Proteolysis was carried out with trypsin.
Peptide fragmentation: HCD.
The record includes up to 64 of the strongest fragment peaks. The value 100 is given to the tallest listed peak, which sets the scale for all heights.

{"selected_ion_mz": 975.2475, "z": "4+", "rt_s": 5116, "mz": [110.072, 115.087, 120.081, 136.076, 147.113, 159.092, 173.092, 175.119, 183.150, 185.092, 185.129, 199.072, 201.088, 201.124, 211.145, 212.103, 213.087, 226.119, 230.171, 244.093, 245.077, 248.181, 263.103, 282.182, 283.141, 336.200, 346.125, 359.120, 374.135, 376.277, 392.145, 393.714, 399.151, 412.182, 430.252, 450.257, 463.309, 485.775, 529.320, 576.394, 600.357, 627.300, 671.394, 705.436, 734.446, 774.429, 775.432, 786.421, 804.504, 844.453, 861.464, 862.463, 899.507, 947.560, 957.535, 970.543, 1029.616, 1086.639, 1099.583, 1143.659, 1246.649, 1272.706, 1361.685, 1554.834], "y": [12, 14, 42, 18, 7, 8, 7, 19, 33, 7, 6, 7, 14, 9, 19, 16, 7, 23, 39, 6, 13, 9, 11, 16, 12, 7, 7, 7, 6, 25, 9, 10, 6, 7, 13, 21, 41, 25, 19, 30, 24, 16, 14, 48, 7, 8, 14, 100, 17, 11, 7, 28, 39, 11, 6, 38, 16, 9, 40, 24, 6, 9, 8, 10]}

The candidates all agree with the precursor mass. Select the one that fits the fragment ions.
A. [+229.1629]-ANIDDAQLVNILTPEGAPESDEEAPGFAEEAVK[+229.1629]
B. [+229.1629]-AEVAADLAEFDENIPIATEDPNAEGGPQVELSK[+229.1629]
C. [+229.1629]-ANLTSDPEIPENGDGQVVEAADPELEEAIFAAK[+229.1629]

Answer: B

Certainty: 99%
Assigned peaks: 120.081 (immonium F), 173.092 (int(AT)), 183.150 (int(IP-28)), 185.092 (int(DP-28)), 185.129 (int(LA)), 201.088 (int(AE)), 201.124 (int(LS)), 211.145 (int(IP)), 212.103 (int(PN)), 213.087 (int(DP)), 226.119 (int(PQ)), 230.171 (whole tag), 244.093 (int(EN)), 245.077 (int(DE)), 263.103 (int(FD)), 282.182 (int(PIA)), 283.141 (int(PNA)), 346.125 (int(TED)), 359.120 (int(DEN)), 374.135 (int(EFD-18)), 376.277 (y1), 392.145 (int(EFD)), 412.182 (int(PNAE)), 430.252 (b2), 463.309 (y2), 529.320 (b3), 576.394 (y3), 600.357 (b4), 627.300 (int(PIATED)), 671.394 (b5), 705.436 (y4), 786.421 (b6), 804.504 (y5), 899.507 (b7), 970.543 (b8), 1029.616 (y7), 1086.639 (y8), 1099.583 (b9), 1143.659 (y9), 1246.649 (b10), 1272.706 (y10), 1361.685 (b11), 1554.834 (y13)